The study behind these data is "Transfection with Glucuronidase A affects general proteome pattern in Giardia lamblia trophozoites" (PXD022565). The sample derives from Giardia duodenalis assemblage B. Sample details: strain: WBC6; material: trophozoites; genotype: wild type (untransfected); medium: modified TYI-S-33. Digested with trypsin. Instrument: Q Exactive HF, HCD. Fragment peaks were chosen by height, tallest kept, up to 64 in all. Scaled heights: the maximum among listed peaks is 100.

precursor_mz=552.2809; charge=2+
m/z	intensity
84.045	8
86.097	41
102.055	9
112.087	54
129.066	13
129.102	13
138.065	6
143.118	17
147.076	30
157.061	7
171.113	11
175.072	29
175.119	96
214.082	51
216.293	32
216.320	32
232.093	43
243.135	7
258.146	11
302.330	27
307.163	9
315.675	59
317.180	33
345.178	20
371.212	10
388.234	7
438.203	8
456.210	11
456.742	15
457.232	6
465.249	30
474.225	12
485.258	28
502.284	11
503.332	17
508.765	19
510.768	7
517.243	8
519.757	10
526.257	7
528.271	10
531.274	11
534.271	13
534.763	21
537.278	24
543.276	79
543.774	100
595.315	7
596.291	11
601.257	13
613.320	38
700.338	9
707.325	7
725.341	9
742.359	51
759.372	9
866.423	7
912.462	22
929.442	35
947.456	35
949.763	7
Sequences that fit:
- SSGLEQNGRR [near certain]
Chemical formula: C42H74N18O17 | Calculated monoisotopic mass: 1102.5479 Da | Matched intensity: 70% | Cleavages seen: 7 of 9 | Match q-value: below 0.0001 | Neutral mass: 1102.547 Da | Stretches of unproven order: N7-R9
Explained peaks: E-H2O immonium 84.05 | L/I immonium 86.10 | E immonium 102.06 | R-NH3 immonium 112.09 | internal-GL-CO 143.12 | a2 147.08 | b2-H2O 157.06 | internal-GL 171.11 | b2 175.07 | y1 175.12 | b3-H2O 214.08 | b3 232.09 | internal-LE 243.14 | internal-SGL 258.15 | y5-NH3++ 307.16 | y5++ 315.68 | a4 317.18 | b4 345.18 | y3-NH3 371.21 | b5-H2O 456.21 | y8++ 465.25 | y4-NH3 485.26 | y4 502.28 | y9++ 508.77 | precursor-H2O++ 543.28 | precursor-H2O++ isotope 543.77 | y5-NH3 613.32 | y6-NH3 742.36 | y8-NH3 912.46 | b9 929.44